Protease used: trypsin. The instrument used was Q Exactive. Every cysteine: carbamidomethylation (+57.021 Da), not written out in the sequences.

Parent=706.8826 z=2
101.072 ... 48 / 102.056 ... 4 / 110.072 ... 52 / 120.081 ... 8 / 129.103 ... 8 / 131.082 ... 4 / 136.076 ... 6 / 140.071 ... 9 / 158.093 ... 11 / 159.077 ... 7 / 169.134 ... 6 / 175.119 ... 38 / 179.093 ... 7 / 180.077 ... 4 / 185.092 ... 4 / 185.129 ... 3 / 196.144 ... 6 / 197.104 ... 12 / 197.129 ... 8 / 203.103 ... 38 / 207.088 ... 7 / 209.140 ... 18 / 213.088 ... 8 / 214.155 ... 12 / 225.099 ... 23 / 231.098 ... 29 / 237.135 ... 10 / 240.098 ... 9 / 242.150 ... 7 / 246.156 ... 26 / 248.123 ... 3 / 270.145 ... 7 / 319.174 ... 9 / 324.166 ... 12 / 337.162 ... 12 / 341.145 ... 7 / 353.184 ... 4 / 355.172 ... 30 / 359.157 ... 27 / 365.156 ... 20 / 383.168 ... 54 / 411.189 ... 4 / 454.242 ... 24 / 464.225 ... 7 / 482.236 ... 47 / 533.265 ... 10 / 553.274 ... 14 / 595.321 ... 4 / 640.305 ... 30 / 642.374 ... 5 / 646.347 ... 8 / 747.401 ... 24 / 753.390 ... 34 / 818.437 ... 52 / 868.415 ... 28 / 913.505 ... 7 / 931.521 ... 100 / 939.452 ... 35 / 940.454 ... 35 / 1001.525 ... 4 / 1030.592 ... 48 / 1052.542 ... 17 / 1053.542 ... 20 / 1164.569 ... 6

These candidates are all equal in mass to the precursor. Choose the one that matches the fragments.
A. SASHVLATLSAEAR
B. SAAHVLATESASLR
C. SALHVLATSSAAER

A fits best. Ion matches (b and y): 12 for A, 2 for B and 3 for C.

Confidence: probable, 90%
Assigned peaks: 175.119 = y_1, 246.156 = y_2, 533.265 = y_5, 646.347 = y_6, 747.401 = y_7, 818.437 = y_8, 931.521 = y_9, 1030.592 = y_10, 159.077 = b_2, 383.168 = b_4, 482.236 = b_5, 595.321 = b_6, 158.093 = y_1-NH3, 913.505 = y_9-H2O, 365.156 = b_4-H2O, 464.225 = b_5-H2O, 131.082 = a_2, 355.172 = a_4, 454.242 = a_5, 185.129 = LA internal, 197.104 = SH-CO internal, 207.088 = SH-H2O internal, 209.140 = HV-CO internal, 225.099 = SH internal, 237.135 = HV internal, 324.166 = SHV internal, 359.157 = SAEA internal, 102.056 = immonium E, 110.072 = immonium H